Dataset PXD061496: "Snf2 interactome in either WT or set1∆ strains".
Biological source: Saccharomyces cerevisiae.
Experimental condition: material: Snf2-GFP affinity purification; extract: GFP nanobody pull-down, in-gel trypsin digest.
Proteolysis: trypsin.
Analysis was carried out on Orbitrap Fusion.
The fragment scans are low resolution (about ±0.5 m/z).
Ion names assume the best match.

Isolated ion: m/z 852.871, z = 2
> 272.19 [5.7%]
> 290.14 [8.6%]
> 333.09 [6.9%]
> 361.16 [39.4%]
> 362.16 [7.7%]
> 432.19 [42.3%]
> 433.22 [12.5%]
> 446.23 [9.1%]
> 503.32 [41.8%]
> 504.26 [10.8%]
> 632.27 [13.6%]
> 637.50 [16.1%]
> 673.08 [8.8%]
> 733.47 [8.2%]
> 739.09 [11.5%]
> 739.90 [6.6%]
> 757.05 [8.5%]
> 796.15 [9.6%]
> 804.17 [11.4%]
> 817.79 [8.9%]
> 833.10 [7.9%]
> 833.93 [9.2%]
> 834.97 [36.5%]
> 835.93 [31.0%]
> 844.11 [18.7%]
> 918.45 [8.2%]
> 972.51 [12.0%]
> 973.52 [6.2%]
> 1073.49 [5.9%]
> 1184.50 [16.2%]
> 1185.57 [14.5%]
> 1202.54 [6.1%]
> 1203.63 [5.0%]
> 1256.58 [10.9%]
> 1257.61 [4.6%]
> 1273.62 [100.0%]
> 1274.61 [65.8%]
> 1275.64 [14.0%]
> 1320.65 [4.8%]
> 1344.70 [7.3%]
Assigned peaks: 446.23 [y4]; 503.32 [y5]; 632.27 [y6]; 733.47 [y7]; 918.45 [y9]; 1273.62 [y12]; 637.50 [y12++]; 1344.70 [y13]; 673.08 [y13++]; 290.14 [b2]; 361.16 [b3]; 432.19 [b4]; 972.51 [b9]; 1073.49 [b10]; 1202.54 [b11]; 1256.58 [y12-NH3]; 272.19 [b2-H2O]; 1184.50 [b11-H2O]; 333.09 [a3]; 844.11 [precursor-H2O++]; 362.16 [b3 isotope]; 433.22 [b4 isotope]; 504.26 [y5 isotope]; 973.52 [b9 isotope]; 1185.57 [b11-H2O isotope]; 1203.63 [b11 isotope]; 1257.61 [y12-NH3 isotope]; 1274.61 [y12 isotope]
Sequence: (fo)-FNAAPEENATEGPSDK
Probability correct: 0.90
Mods: formylation on the N-terminus
Molecular formula: C71H105N19O30
Matched intensity: 76%
Species: Saccharomyces cerevisiae
Residues the ladder does not order: F1-N2, P5-E7, N8-A9, P13-K16